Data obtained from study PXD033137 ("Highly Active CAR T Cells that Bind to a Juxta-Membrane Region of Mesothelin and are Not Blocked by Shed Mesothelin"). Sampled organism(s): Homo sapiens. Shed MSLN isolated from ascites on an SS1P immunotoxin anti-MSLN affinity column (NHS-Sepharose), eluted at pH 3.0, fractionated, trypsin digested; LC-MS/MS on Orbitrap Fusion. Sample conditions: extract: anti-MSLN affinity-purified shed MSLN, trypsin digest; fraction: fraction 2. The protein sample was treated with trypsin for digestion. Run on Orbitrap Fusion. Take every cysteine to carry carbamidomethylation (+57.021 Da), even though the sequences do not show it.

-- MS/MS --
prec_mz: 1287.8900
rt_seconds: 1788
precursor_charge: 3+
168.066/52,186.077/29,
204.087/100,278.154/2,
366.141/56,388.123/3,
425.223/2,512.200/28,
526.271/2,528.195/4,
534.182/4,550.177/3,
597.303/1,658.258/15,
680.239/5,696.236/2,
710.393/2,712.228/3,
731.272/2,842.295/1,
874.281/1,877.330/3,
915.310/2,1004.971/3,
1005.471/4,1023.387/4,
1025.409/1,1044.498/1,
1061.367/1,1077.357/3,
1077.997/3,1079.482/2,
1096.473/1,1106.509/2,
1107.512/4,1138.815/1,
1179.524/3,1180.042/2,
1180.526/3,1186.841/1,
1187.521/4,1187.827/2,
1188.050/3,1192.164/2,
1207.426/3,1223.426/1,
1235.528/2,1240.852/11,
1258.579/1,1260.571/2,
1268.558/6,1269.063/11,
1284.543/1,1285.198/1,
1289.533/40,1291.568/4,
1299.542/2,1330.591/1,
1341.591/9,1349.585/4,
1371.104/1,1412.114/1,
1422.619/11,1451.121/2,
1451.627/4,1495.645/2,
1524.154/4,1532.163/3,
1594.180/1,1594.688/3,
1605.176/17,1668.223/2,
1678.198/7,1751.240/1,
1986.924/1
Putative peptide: unknown
Measured neutral mass: 3860.648 Da